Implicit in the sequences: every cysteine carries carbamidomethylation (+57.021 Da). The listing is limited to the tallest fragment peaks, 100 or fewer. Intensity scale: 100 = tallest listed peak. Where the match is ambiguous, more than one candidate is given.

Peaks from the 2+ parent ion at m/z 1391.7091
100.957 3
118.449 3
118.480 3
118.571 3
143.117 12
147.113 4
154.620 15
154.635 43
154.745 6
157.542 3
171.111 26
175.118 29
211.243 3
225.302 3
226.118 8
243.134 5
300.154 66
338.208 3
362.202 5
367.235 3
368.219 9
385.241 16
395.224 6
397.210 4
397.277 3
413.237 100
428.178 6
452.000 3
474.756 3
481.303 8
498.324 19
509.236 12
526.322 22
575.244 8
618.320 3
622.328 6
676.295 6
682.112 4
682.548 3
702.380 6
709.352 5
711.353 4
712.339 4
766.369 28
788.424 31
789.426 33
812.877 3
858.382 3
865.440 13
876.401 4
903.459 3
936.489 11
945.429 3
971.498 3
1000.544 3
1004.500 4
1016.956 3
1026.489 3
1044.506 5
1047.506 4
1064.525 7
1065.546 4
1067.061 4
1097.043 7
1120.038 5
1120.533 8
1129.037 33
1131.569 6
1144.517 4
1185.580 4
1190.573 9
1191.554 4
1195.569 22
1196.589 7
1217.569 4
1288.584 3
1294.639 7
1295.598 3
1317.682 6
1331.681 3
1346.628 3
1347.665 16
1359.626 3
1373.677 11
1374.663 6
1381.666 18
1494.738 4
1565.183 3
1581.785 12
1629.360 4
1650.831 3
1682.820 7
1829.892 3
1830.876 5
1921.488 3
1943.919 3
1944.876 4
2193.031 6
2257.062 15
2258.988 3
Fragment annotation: 143.117: a2 | 147.113: y1 | 171.111: b2 | 243.134: internal LE | 300.154: b3 | 362.202: y3 | 385.241: a4 | 395.224: b4-H2O | 413.237: b4 | 428.178: internal PSEN | 498.324: a5 | 509.236: y4 | 526.322: b5 | 575.244: internal PSENF | 622.328: y5 | 709.352: y6 | 766.369: y7 | 865.440: y8 | 936.489: y9 | 1047.506: y10-NH3 | 1064.525: y10 | 1097.043: y21-CH4SO++ | 1120.038: y21-H2O++ | 1120.533: y21-NH3++ | 1129.037: y21++ | 1131.569: y11-CH4SO | 1185.580: y22++ | 1195.569: y11 | 1294.639: y12 | 1381.666: y13 | 1494.738: y14 | 1581.785: y15 | 1682.820: y16 | 1829.892: y17 | 1943.919: y18 | 2257.062: y21
Suggested sequence: GLELIPSENFTSLSVMQAVGSIM(ox)TNK
Match confidence: 99%
Also possible: none in contention
Modified residues: oxidation on M23 | Calculated monoisotopic mass: 2781.3929 Da | Error: +3.9 ppm | Explained intensity: 57% | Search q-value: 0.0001 | Stretches of unproven order: G1-L2, P6-E8, T24-N25

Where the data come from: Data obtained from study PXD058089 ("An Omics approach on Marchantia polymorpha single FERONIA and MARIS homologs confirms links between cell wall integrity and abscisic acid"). The sample was prepared from Marchantia polymorpha. Recorded for this sample: run type: fraction series; material: thallus with rhizoids; pooled conditions: Tak-1, Tak-2, Mpfer-1, Mpmri-1; extract: strong cation exchange fractionation; fraction: SCX fraction 7. Peptides were generated by digestion with trypsin. The measurements used Q Exactive Plus as the mass spectrometer and HCD for fragmentation.